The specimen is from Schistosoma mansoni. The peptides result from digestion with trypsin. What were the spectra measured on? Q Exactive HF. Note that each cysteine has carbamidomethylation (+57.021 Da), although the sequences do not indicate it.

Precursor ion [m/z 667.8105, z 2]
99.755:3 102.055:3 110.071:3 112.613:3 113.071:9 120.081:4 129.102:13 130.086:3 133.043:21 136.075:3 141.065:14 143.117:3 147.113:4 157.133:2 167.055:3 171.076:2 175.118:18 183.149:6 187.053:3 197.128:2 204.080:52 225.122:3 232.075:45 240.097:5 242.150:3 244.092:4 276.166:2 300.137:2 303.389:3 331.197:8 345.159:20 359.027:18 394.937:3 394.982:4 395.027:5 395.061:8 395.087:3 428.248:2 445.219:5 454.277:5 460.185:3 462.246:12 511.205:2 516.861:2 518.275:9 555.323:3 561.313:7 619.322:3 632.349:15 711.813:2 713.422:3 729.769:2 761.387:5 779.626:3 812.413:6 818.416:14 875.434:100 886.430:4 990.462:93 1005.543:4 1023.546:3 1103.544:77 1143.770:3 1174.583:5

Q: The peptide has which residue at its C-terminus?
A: Arginine (R)

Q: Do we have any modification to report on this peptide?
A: None to report.

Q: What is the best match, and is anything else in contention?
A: CALDGGEAVWTR 0.99

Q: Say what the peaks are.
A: immonium E at 102.055, a1 at 133.043, y1 at 175.118, a2 at 204.080, b2 at 232.075, int. GGE at 244.092, y2 at 276.166, b3 at 345.159, y3-NH3 at 445.219, b4 at 460.185, y3 at 462.246, y4 at 561.313, y5 at 632.349, y6 at 761.387, y7 at 818.416, y8 at 875.434, y9 at 990.462, y10 at 1103.544, y11 at 1174.583

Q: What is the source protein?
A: LanC-like protein 3 (A0A3Q0KU77), residues 330 to 341; it is shared, with other genes numbering 1.

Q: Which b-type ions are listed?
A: b2, b3 and b4.

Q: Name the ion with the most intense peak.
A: m/z 875.434 is assigned as y8, that is, the last 8 residues (GGEAVWTR), charge 1+.